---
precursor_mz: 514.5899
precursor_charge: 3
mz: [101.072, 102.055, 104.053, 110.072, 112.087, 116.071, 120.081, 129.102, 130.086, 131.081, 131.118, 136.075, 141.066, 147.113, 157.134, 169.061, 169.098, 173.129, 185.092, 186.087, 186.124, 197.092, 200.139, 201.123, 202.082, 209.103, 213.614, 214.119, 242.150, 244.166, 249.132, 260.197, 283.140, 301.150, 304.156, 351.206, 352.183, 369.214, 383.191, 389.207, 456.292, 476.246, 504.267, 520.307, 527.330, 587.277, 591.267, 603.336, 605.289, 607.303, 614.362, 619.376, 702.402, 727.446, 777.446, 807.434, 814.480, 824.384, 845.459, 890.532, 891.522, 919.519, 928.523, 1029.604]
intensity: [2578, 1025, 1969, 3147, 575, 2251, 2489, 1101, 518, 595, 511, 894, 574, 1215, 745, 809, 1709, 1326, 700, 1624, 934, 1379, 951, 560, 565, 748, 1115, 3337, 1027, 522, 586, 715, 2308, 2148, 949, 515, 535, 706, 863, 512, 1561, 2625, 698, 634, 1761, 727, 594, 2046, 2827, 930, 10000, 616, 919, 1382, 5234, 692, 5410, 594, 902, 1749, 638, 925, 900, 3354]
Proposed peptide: NIIHGSDSLESAE[+14.0157]R (0.35) / other (0.65)
Peak annotations: 110.072 -> imm(H), 605.289 -> y(5), 476.246 -> y(4), 301.150 -> y(2)-NH3, 102.055 -> imm(E), 200.139 -> a(2), 587.277 -> y(5)-H2O, 824.384 -> b(8), 112.087 -> imm(R-NH3), 389.207 -> y(3)

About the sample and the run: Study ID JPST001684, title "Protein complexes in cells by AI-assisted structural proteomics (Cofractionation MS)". Species: Bacillus subtilis subsp. subtilis str. 168. The study maps protein–protein interactions in Bacillus subtilis by combining in-cell crosslinking MS, co-fractionation MS and AlphaFold-Multimer structure prediction. In this co-fractionation dataset, lysates of cells crosslinked in vivo with DSSO and of untreated cells (three replicates each) were separated by size exclusion chromatography and fractions analysed by label-free LC-MS/MS to compare co-elution profiles. Sample details: strain: 168. The proteins had been digested by trypsin. For these measurements the instrument was Q Exactive.